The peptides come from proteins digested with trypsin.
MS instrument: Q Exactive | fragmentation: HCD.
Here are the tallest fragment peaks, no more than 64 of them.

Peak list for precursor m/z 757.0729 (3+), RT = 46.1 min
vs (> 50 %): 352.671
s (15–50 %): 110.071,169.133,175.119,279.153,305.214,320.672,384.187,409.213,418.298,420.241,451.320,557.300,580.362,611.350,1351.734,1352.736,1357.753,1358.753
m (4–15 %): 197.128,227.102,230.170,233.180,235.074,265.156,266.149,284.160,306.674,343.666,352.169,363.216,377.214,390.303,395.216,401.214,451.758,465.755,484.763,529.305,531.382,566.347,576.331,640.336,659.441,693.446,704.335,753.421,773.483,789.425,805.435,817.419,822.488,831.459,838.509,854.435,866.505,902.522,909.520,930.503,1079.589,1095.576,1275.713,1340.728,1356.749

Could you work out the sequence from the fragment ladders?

Neutral precursor mass: 2268.197 Da, from m/z 757.0729 at charge 3+.

The y series goes from the C-terminus, and its starting value is water plus a proton (19.018):
y1 451.320: +432.302 = K(+304.21)
y2 580.362: +129.042 = E
y3 693.446: +113.084 = L/I
y4 822.488: +129.042 = E
y5 909.520: +87.032 = S
From the last y ion to the whole peptide (MH+): 1359.68 = residues left unassigned

b ions, from the N-terminus, starting at a proton (1.007):
b1 420.241: +419.234 = D with the terminal +304.21
b2 557.300: +137.059 = H
b3 704.335: +147.035 = M(+15.99)
b4 817.419: +113.084 = L/I
b5 930.503: +113.084 = L/I

Given the precursor mass, the b ion at 930.503 and the y ion at 909.520 break bonds that are 430.19 apart: residues left unassigned

That gives [+304.2071]-DHM[+15.9949]LL[gap 430.19]SELEK[+304.2071]; these steps do not settle the rest. Read L as L or I.

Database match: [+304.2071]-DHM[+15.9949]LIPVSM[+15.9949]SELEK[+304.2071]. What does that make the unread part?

- PVSM[+15.9949]: calculated 430.189, observed 430.19
Calculated mass 2268.199 Da; observed 2268.197 Da.

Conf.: almost certain, 99%
Fragment matches: b3(2+) = 352.671, b2(2+) = 279.153, b4(2+) = 409.213, b2 = 557.300, y1 = 451.320, b1 = 420.241, y2 = 580.362, immonium H = 110.071, int(PV-28) = 169.133, cleaved tag = 305.214, y3 = 693.446, b4-64 = 753.421, b4 = 817.419, b3 = 704.335, b3-64 = 640.336, b5-64 = 866.505, int(PV) = 197.128, b5 = 930.503, int(PVS) = 284.160, y5 = 909.520, int(SM[+15.9949]) = 235.074, b5(2+) = 465.755, y7-64 = 1079.589, a2 = 529.305, y9-64 = 1275.713, int(PVS-18) = 266.149, b3-18(2+) = 343.666, y4 = 822.488, a4 = 789.425